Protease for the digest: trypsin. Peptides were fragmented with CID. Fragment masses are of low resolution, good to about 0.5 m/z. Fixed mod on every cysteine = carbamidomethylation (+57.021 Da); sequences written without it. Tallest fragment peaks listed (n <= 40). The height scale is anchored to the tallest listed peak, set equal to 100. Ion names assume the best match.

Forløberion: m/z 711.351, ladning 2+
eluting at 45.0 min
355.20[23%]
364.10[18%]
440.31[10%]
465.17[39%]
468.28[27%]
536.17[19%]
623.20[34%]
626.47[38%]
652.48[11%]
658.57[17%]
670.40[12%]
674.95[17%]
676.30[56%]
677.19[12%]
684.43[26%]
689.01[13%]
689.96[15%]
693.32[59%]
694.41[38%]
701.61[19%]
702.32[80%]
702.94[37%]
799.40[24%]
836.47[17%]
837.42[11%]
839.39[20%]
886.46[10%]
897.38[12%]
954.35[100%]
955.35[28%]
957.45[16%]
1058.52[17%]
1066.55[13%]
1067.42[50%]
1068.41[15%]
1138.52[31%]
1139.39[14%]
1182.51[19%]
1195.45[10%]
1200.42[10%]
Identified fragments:
y3 +CGK: 364.10
y4 +T: 465.17
y5 +A: 536.17
y6 +S: 623.20
y8 +ES: 839.39
y9 +D: 954.35
y10 +I: 1067.42
y11 +A: 1138.52
y12^2 +L: 626.47
b4: 355.20
b5 +I: 468.28
b8 +DES: 799.40
b9 +S: 886.46
b10 +A: 957.45
b11 +T: 1058.52
a5: 440.31
precursor-18^2: 702.32
y9 isotope: 955.35
y10 isotope: 1068.41
y11 isotope: 1139.39
Candidate sequences:
#1 GILAIDESSATCGK [firm]
Elemental formula: C58H100N16O23S
Calculated monoisotopic mass: 1420.6868 Da
Matched intensity: 59%
Bond coverage: 9 of 13
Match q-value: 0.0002
Measured neutral mass: 1420.687 Da